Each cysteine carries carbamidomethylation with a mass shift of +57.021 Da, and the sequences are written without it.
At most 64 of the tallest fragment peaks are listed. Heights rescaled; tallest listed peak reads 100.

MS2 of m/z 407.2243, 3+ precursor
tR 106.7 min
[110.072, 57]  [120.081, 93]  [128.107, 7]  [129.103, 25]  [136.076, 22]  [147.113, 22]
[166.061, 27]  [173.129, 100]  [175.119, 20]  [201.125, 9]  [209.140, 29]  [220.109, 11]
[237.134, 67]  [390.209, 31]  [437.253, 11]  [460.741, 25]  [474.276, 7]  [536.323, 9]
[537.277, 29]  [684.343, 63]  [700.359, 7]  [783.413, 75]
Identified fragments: 175.119 is y1, 390.209 is y3, 537.277 is y4, 684.343 is y5, 783.413 is y6, 460.741 is y7²⁺, 201.125 is b2, 437.253 is b4, 536.323 is b5, 173.129 is a2, 209.140 is internal-VH-CO, 237.134 is internal-VH, 110.072 is imm. H, 120.081 is imm. F
Best candidate: SLVHVFFSQR
Confidence in the match: 0.99
Modifications: none | Monoisotopic mass: 1218.6509 Da | Bonds covered: 7 of 9 | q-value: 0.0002 | Measured neutral mass: 1218.651 Da | Residues the ladder does not order: S1-L2, S8-Q9

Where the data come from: Digestion enzyme: trypsin. The mass spectrometer used for acquisition was Q Exactive.